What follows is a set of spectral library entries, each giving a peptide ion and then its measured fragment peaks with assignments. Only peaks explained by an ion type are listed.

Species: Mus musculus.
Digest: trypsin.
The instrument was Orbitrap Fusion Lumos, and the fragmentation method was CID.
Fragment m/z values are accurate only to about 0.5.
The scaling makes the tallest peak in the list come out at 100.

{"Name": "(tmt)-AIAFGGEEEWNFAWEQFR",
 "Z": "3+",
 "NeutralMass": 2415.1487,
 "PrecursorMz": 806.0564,
 "peaks": [[322.11, 8, "y2"], [414.17, 9, "b2"], [450.11, 25, "y3"], [485.08, 12, "b3"], [567.53, 8, "b9(2+)"], [579.29, 56, "y4"], [580.25, 21, "y4 isotope"], [642.33, 9, "y9(2+)"], [660.23, 17, "b10(2+)"], [706.72, 9, "y10(2+)"], [765.24, 47, "y5"], [790.73, 100, "b12(2+)"], [826.64, 82, "b13(2+)"], [836.19, 42, "y6"], [837.23, 24, "y6 isotope"], [983.25, 23, "y7"], [984.28, 30, "b15(2+)"], [1004.29, 12, "b8"], [1048.40, 12, "b16(2+)"], [1097.36, 11, "y8"], [1121.24, 22, "b17(2+)"], [1133.34, 31, "b9"], [1134.33, 28, "b9 isotope"], [1580.90, 7, "b12"]]}
Certainty: 99%